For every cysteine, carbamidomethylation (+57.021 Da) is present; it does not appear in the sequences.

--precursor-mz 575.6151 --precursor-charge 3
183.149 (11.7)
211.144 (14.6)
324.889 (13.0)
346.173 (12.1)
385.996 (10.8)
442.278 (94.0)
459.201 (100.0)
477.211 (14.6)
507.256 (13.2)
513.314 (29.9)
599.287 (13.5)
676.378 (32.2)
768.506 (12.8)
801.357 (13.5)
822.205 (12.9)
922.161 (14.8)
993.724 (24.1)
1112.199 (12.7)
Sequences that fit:
#1 PLCVESFTDYAPLGR (probable)
Formula: C77H117N19O24S
Mass error: -0.3 ppm
Intensity explained: 43%
Protein: Elongation factor 1-alpha (eef-1A.1, P53013)
Protein positions: 409-423
Species: Caenorhabditis elegans
Precursor neutral mass: 1723.823 Da
Explained peaks: 183.149: a2 | 211.144: b2 | 442.278: y4 | 513.314: y5 | 599.287: b5 | 676.378: y6

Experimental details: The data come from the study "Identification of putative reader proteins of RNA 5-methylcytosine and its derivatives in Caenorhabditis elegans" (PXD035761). This one is from Caenorhabditis elegans. Sample details: material: whole worm lysate, RNA bait pulldown; time: gravid adult; medium: NGM plates with E. coli HB101. The enzyme used for digestion was trypsin. The experiment used Q Exactive as its mass spectrometer. Where isotope peaks gave a fragment's charge, it was converted to its singly charged m/z.